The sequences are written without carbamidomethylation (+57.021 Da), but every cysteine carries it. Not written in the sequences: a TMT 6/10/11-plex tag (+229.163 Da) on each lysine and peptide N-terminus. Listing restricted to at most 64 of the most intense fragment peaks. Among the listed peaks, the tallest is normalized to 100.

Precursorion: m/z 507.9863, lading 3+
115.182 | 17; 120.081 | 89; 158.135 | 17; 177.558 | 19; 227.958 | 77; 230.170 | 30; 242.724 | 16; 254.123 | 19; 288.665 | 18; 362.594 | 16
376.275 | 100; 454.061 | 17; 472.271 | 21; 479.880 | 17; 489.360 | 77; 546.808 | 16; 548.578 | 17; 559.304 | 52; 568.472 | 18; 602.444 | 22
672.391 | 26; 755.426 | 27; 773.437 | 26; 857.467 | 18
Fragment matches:
m/z 376.275: y1 +K
m/z 489.360: y2 +I
m/z 602.444: y3 +L
m/z 472.271: b2 +NQ
m/z 559.304: b3 +S
m/z 672.391: b4 +L
m/z 773.437: b5 +T
m/z 755.426: b5-H2O
m/z 120.081: imm. F
m/z 230.170: cleaved tag
Ranked matches:
  NQSLTFLIK (confidence 0.99)
Modified residues: only the fixed ones
Theoretical neutral mass: 1520.9332 Da
Error: +2.5 ppm
Matched intensity: 61%
Bond coverage: 7 of 8
From protein: Drosophila dodeca-satellite protein 1 (Dp1, Q9U982)
Position in protein: 140-148
Protein's organism: Drosophila melanogaster

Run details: The biological source of the sample is Drosophila melanogaster. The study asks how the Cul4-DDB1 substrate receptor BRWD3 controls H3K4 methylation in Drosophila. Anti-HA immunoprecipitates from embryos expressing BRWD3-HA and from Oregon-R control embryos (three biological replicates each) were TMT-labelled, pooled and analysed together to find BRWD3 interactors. Digested with trypsin. Note that the data were acquired on Orbitrap Fusion with HCD fragmentation.